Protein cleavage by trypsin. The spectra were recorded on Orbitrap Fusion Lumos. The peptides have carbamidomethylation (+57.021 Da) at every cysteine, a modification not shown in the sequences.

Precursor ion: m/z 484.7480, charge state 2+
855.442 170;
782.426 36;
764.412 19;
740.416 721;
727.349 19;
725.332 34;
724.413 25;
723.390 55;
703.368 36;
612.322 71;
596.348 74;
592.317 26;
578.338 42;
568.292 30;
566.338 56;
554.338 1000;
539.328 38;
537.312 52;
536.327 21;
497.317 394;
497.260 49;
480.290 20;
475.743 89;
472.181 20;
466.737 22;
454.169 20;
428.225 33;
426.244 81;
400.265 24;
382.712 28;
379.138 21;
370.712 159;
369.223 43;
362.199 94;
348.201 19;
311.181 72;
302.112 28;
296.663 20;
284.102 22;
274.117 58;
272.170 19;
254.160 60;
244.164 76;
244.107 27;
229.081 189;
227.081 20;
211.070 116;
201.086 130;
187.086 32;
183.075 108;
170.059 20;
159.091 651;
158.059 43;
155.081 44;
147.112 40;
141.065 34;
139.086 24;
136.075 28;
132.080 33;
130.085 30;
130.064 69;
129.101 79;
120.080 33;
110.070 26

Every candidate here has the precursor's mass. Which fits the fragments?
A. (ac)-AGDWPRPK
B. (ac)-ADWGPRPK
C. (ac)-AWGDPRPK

B
Matching b and y ions: 8 for A, 12 for B and 8 for C.

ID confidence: 85%
Marked peaks: {"554.338": "y5", "740.416": "y6", "159.091": "immonium W", "497.317": "y4", "229.081": "b2", "855.442": "y7", "370.712": "y6++", "201.086": "a2", "211.070": "b2-H2O", "362.199": "y6-NH3++", "475.743": "precursor-H2O++", "129.101": "y1-H2O", "244.164": "y2", "311.181": "GPR internal", "254.160": "PR internal", "274.117": "DW-CO internal", "723.390": "y6-NH3", "537.312": "y5-NH3", "497.260": "WGPR internal", "155.081": "GP internal", "147.112": "y1", "725.332": "b6", "428.225": "y7++", "130.085": "y1-NH3", "302.112": "DW internal", "244.107": "WG internal", "400.265": "y3", "454.169": "b4-H2O", "472.181": "b4", "480.290": "y4-NH3"}